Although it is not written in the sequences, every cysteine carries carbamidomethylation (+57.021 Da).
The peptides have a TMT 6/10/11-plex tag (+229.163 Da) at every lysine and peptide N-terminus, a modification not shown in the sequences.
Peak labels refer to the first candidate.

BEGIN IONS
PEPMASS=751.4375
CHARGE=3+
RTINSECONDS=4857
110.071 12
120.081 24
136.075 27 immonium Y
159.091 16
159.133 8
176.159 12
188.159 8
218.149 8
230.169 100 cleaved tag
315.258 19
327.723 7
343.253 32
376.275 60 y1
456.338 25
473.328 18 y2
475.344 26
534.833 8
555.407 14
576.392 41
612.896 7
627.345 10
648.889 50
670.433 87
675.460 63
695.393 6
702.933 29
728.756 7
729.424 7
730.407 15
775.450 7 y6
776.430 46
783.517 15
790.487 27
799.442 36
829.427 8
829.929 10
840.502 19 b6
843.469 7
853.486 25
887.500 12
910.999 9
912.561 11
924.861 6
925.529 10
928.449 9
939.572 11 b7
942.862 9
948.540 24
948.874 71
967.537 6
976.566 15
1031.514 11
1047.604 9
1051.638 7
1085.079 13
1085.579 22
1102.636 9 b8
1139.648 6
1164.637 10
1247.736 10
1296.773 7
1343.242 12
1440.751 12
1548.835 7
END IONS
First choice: TPLIADVYYIVGGTSPK, 90%
Modifications: only the fixed ones; Precursor mass error: +1.6 ppm; Matched intensity: 20%; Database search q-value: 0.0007; Protein match: N-acylethanolamine-hydrolyzing acid amidase (Naaa, Q9D7V9); Protein positions: 245-261; Observed mass: 2251.291 Da; Order taken from the database: T1-D6, Y9-V11, G12-S15

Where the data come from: The sample analysed here came from Mus musculus. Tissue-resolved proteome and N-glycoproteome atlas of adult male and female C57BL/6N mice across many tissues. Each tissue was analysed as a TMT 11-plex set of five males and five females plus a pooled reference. The sample: strain: C57BL/6N; sex: male and female mixed in TMT set. Digestion was done with trypsin. Setup: Orbitrap Exploris 240, HCD.